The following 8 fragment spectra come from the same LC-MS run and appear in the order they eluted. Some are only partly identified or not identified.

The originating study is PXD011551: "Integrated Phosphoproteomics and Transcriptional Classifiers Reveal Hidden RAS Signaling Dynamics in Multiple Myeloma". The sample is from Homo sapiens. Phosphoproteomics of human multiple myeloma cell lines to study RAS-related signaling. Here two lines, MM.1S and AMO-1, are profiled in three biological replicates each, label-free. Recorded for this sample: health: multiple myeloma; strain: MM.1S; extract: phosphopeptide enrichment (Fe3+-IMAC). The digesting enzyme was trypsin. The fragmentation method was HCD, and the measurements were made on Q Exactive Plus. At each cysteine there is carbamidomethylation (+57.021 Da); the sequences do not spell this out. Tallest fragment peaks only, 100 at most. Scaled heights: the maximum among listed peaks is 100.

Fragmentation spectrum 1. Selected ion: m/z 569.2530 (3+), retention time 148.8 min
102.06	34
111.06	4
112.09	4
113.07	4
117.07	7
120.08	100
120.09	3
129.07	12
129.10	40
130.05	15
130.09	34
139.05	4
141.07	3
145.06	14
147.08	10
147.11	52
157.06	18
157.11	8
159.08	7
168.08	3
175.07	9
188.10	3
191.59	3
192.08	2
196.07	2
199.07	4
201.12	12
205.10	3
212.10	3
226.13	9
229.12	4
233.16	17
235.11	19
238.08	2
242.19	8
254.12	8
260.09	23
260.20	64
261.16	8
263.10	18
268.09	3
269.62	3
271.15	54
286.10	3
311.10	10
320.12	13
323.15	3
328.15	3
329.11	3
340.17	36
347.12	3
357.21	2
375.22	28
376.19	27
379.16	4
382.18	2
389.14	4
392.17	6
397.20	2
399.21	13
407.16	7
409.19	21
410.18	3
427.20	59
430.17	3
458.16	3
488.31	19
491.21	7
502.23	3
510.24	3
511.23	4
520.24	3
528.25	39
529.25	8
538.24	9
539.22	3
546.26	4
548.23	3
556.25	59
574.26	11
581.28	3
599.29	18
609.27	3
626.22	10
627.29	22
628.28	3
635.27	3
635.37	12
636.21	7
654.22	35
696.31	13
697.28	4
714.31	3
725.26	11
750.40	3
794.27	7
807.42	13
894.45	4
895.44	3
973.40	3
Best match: RNS(+79.97)SEASSGDFLDLK (prob. 0.95)
Theoretical neutral mass: 1704.7356 Da
Species: Homo sapiens
Order not fixed by the main ion series: R1-N2, S3-E5
Interpreted peaks: 120.08 = Imm-F, 260.20 = y2, 427.20 = b4-H3PO4, 556.25 = b5-H3PO4, 271.15 = b2, 147.11 = y1, 129.10 = y1-H2O, 340.17 = b3-H3PO4, 654.22 = b5, 102.06 = Imm-E, 130.09 = y1-NH3, 375.22 = y3, 376.19 = int DFL, 260.09 = int SGD, 627.29 = b6-H3PO4, 488.31 = y4, 235.11 = int DF-CO, 157.06 = int SS-H2O, 263.10 = int DF, 233.16 = int FL-CO, 145.06 = int SG, 320.12 = int GDF, 807.42 = y7, 201.12 = int LD-CO, 635.37 = y5, 725.26 = b6, 626.22 = a5, 147.08 = int SS-CO, 175.07 = int SS, 242.19 = y2-H2O, 254.12 = b2-NH3, 261.16 = int FL, 794.27 = b7-H2O, 636.21 = b5-H2O, 491.21 = int DFLD, 117.07 = int SG-CO, 407.16 = int SGDF, 159.08 = int AS, 112.09 = Imm-R-NH3, 229.12 = int LD, 894.45 = y8, 141.07 = int AS-H2O, 973.40 = b10-H3PO4, 750.40 = y6, 714.31 = b7-H3PO4, 347.12 = int SSGD, 357.21 = y3-H2O

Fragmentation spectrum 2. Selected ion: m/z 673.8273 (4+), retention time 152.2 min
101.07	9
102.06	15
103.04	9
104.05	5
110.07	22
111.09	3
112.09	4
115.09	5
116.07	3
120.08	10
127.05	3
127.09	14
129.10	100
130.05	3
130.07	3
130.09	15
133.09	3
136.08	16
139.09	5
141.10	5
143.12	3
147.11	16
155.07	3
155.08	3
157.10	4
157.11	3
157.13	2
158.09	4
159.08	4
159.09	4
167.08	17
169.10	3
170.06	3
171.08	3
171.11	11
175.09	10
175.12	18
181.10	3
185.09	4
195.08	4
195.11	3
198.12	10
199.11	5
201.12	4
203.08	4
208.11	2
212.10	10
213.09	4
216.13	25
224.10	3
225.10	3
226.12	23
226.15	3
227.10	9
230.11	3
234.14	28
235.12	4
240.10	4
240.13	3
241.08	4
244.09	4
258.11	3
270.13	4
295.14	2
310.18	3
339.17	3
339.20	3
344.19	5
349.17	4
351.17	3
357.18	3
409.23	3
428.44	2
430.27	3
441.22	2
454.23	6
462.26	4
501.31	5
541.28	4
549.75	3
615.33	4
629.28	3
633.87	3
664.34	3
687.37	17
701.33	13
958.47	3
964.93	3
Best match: SKQEVMVRPPTVMS(+79.97)PSGNPQLDSK (prob. 0.70); or SKQEVMVRPPTVMSPS(+79.97)GNPQLDSK (prob. 0.10); or S(+79.97)KQEVMVRPPTVMSPSGNPQLDSK (prob. 0.05); or SKQEVMVRPPT(+79.97)VMSPSGNPQLDSK (prob. 0.05)
Species: Homo sapiens
Interpreted peaks, taking the likeliest candidate: 129.10 = y1-H2O, 234.14 = y2, 216.13 = b2, 687.37 = y6, 147.11 = y1, 130.09 = y1-NH3, 102.06 = Imm-E, 198.12 = b2-H2O, 175.09 = y3²⁺, 101.07 = Imm-Q, 454.23 = int PQLD, 199.11 = b2-NH3, 344.19 = b3, 104.05 = Imm-M, 462.26 = y4, 112.09 = Imm-R-NH3, 349.17 = y3, 357.18 = int QEV, 339.17 = int QEV-H2O, 339.20 = int PQL

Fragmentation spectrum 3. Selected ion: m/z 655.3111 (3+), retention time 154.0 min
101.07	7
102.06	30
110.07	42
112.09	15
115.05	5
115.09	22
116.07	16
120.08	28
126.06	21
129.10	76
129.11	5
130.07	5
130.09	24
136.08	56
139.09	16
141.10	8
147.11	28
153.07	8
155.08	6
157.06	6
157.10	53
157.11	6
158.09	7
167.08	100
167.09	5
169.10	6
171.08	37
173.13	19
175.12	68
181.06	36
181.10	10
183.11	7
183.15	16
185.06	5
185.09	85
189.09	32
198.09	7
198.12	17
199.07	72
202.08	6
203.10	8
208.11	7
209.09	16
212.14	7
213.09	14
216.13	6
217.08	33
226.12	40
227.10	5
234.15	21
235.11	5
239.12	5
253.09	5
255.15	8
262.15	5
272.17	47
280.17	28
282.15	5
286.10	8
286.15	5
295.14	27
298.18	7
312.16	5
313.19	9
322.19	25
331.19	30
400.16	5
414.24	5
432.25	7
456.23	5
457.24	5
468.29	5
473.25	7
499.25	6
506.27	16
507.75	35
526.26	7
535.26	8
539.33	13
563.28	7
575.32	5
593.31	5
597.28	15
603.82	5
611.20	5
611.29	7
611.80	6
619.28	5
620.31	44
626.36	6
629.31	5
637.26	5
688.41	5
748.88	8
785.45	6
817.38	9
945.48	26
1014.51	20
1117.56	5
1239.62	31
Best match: ESIPSLPQS(+79.97)PMRETPSK (prob. 0.99)
Theoretical neutral mass: 1962.9122 Da
Species: Homo sapiens
Order not fixed by the main ion series: E1-S2, I3-S9, P10-E13
Interpreted peaks: 129.10 = y1-H2O, 199.07 = b2-H2O, 157.10 = y3-H2O²⁺, 620.31 = y11-H3PO4²⁺, 507.75 = y9-H3PO4²⁺, 217.08 = b2, 189.09 = a2, 1239.62 = y11-H3PO4, 102.06 = a1, 331.19 = y3, 280.17 = int SIP-H2O, 147.11 = y1, 945.48 = y8, 130.09 = y1-NH3, 234.15 = y2, 1014.51 = y9-H3PO4, 112.09 = Imm-R-NH3, 817.38 = b14²⁺, 313.19 = y3-H2O, 473.25 = y8²⁺, 101.07 = Imm-Q, 298.18 = int SIP, 432.25 = y4, 216.13 = y2-H2O, 414.24 = y4-H2O, 312.16 = b3-H2O

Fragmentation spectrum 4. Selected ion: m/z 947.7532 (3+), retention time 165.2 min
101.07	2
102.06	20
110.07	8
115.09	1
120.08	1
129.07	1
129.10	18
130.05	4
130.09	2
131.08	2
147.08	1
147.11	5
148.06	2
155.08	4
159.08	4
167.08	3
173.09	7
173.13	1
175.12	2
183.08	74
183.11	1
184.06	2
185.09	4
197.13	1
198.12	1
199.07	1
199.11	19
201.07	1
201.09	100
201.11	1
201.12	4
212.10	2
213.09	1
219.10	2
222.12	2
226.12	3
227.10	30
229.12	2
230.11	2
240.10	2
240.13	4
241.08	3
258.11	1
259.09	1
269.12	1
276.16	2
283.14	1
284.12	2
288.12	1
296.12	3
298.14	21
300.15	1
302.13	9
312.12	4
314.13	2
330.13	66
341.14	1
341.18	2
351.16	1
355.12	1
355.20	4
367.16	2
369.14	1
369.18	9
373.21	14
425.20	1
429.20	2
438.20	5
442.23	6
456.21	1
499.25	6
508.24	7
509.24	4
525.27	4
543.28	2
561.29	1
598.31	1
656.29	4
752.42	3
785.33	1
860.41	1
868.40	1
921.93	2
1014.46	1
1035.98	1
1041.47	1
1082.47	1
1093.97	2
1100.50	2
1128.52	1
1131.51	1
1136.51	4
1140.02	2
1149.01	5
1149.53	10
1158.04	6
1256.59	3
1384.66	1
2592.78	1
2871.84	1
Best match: (+42.01)-SAEVPEAASAEEQKEMEDKVTS(+79.97)PEK (prob. 0.80); or (+42.01)-SAEVPEAAS(+79.97)AEEQKEMEDKVTSPEK (prob. 0.05); or anything else (prob. 0.15)
Species: Homo sapiens
Interpreted peaks, taking the likeliest candidate: 201.09 = b2, 183.08 = b2-H2O, 330.13 = b3, 227.10 = int PE, 298.14 = int PEA, 102.06 = a1, 199.11 = int PE-CO, 129.10 = y1-H2O, 373.21 = y3, 302.13 = a3, 369.18 = int PEAA, 173.09 = a2, 508.24 = b5-H2O, 442.23 = y4-H3PO4, 1158.04 = y21-H3PO4²⁺, 147.11 = y1, 201.12 = int VT, 312.12 = b3-H2O, 159.08 = int AS, 355.20 = y3-H2O, 130.05 = b1, 241.08 = int EE-H2O, 130.09 = y1-NH3, 429.20 = b4, 240.10 = int EQ-H2O, 212.10 = int AAS-H2O, 131.08 = int AS-CO, 276.16 = y2, 543.28 = y5-H3PO4, 229.12 = int EV, 230.11 = int AAS, 101.07 = Imm-Q, 1093.97 = y19²⁺, 288.12 = int SAE, 259.09 = int EE, 300.15 = int AEV, 456.21 = int PEAAS, 173.13 = int VT-CO, 183.11 = int VT-H2O, 258.11 = int EQ, 197.13 = int VP

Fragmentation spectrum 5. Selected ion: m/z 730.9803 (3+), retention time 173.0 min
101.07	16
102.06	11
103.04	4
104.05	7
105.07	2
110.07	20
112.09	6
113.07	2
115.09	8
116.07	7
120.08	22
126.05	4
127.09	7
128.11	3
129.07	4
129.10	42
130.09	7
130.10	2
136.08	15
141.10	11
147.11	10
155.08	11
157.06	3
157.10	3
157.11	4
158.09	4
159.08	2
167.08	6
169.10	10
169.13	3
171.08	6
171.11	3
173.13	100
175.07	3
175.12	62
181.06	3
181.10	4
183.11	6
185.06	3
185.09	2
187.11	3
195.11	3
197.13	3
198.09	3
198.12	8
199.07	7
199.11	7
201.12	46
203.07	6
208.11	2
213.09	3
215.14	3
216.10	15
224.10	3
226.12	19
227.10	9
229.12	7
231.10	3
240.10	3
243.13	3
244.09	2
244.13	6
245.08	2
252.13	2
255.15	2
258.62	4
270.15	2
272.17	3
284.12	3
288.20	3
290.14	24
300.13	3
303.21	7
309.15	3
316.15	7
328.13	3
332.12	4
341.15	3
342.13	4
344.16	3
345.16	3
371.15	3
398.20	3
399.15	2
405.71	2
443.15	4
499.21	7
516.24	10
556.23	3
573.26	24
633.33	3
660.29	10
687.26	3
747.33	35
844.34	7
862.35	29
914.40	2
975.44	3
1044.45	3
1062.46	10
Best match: TVSQQS(+79.97)FDGVSLDSSGPEDR (prob. 0.50); or TVSQQSFDGVS(+79.97)LDSSGPEDR (prob. 0.25); or TVS(+79.97)QQSFDGVSLDSSGPEDR (prob. 0.20)
Species: Homo sapiens
Interpreted peaks, taking the likeliest candidate: 173.13 = a2, 175.12 = y1, 201.12 = b2, 129.10 = int GV-CO, 747.33 = y7, 862.35 = y8, 290.14 = y2, 573.26 = y5, 120.08 = Imm-F, 226.12 = int GVS-H2O, 101.07 = Imm-Q, 216.10 = int SQ, 102.06 = Imm-E, 155.08 = int GP, 660.29 = y6, 169.10 = int VS-H2O, 516.24 = y4, 227.10 = int PE, 127.09 = int GP-CO, 316.15 = int SLD, 229.12 = int LD, 199.11 = int PE-CO, 844.34 = y8-H2O, 499.21 = y4-NH3, 203.07 = int DS, 244.13 = int GVS, 183.11 = b2-H2O, 112.09 = Imm-R-NH3, 158.09 = y1-NH3, 258.62 = y4²⁺, 157.11 = y1-H2O, 342.13 = int PED, 187.11 = int VS, 157.10 = int GV, 284.12 = int GPE, 198.09 = int SQ-H2O, 1044.45 = y10-H2O, 975.44 = y9, 185.06 = int DS-H2O, 157.06 = int SS-H2O, 175.07 = int SS, 344.16 = int SQQ, 398.20 = b4-H2O, 371.15 = int SGPE, 245.08 = int ED, 399.15 = int GPED, 270.15 = b3-H2O

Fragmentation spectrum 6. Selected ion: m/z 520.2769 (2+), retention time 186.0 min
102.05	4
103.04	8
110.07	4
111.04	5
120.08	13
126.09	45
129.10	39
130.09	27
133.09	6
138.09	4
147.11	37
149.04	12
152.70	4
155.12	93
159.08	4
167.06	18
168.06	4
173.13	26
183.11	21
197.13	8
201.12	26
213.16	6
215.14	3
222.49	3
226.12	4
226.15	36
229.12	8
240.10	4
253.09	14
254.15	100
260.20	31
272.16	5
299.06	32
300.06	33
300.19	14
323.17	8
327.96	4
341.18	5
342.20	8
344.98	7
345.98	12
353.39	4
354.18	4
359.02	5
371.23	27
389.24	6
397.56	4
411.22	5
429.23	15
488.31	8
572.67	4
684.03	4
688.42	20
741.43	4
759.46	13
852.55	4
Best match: S(+79.97)LASLVEIK (prob. 0.99)
Theoretical neutral mass: 1038.5362 Da
Species: Homo sapiens
Order not fixed by the main ion series: S1-L2, S4-L5
Interpreted peaks: 254.15 = b3-H3PO4, 129.10 = y1-H2O, 147.11 = y1, 260.20 = y2, 371.23 = y3-H2O, 130.09 = y1-NH3, 183.11 = b2-H3PO4, 688.42 = y6, 429.23 = int SLVE, 253.09 = a2, 300.19 = int SLV, 759.46 = y7, 488.31 = y4, 389.24 = y3, 341.18 = b4-H3PO4, 272.16 = int LAS, 102.05 = Imm-E

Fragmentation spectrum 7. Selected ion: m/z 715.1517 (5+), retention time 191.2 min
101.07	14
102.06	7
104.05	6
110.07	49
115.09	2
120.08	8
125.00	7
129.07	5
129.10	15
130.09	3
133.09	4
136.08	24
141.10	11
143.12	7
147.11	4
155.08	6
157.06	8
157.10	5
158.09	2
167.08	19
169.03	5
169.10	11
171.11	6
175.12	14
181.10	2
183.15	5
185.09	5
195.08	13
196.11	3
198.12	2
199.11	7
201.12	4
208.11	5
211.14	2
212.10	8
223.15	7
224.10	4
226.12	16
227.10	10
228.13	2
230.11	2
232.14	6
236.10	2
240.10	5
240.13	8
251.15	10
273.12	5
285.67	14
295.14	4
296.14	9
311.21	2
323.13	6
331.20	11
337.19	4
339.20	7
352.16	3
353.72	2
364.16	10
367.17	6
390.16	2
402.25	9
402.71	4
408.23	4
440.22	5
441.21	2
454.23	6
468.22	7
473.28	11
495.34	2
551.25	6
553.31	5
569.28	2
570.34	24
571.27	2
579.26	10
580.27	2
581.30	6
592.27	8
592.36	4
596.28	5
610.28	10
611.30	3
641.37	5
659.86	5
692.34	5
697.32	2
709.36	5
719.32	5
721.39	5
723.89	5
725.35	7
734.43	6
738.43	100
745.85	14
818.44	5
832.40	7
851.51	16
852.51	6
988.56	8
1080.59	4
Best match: SS(+79.97)PQLDPLRKS(+79.97)PTMEQAVQTASAHLPAPAAVGR (prob. 0.45); or S(+79.97)SPQLDPLRKS(+79.97)PTMEQAVQTASAHLPAPAAVGR (prob. 0.25); or SS(+79.97)PQLDPLRKSPT(+79.97)MEQAVQTASAHLPAPAAVGR (prob. 0.05); or anything else (prob. 0.25)
Interpreted peaks, taking the likeliest candidate: 738.43 = y8, 110.07 = Imm-H, 570.34 = y6, 851.51 = y9, 101.07 = Imm-Q, 175.12 = y1, 285.67 = y6²⁺, 473.28 = y5, 610.28 = b6-H3PO4, 296.14 = int SAH, 402.25 = y4, 212.10 = int ASA-H2O, 988.56 = y10, 240.13 = int APA, 157.06 = b2-H3PO4, 102.06 = Imm-E, 339.20 = int PQL, 104.05 = Imm-M, 367.17 = int ASAH, 454.23 = int PQLD, 232.14 = y2, 721.39 = y8-NH3, 723.89 = y15²⁺, 641.37 = y7, 553.31 = y6-NH3, 659.86 = y14²⁺, 408.23 = int PAPAA, 228.13 = int AVG, 230.11 = int ASA, 158.09 = y1-NH3, 495.34 = int PLRK

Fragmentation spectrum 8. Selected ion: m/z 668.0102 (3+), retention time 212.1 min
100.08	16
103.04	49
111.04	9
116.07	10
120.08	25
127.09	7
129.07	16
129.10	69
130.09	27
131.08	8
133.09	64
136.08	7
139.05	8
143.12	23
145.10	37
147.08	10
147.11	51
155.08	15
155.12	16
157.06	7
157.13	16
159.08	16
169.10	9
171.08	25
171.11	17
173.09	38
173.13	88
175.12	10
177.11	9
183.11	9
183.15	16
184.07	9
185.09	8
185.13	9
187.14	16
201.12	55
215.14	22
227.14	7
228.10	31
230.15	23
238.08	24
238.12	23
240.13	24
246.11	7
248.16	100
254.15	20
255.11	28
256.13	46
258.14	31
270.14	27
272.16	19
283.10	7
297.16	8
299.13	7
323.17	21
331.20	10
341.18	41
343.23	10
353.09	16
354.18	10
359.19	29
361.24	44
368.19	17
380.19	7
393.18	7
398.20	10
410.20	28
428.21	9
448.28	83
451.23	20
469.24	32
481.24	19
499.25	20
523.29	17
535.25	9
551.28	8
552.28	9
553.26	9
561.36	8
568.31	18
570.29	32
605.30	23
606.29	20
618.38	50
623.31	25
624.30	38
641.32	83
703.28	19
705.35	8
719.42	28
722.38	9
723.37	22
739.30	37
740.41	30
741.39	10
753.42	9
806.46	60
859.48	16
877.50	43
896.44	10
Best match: ATTLS(+79.97)NAVSSLASTGLSLTK (prob. 0.60); or ATT(+79.97)LSNAVSSLASTGLSLTK (prob. 0.35); or AT(+79.97)TLSNAVSSLASTGLSLTK (prob. 0.05)
Species: Homo sapiens
Interpreted peaks, taking the likeliest candidate: 248.16 = y2, 641.32 = b7-H3PO4, 448.28 = y4, 129.10 = y1-H2O, 806.46 = y8, 147.11 = y1, 618.38 = y6, 256.13 = b3-H2O, 361.24 = y3, 877.50 = y9, 173.09 = b2, 739.30 = b7, 145.10 = a2, 570.29 = b6-H3PO4, 258.14 = int AVS, 228.10 = int STG-H2O, 359.19 = int SSLA, 719.42 = y7, 130.09 = y1-NH3, 240.13 = int AVS-H2O, 230.15 = y2-H2O, 254.15 = int SLA-H2O, 272.16 = int SLA, 353.09 = int S(+79.97)NA, 155.08 = b2-H2O, 116.07 = y2-NH3²⁺, 343.23 = y3-H2O, 561.36 = y5, 246.11 = int STG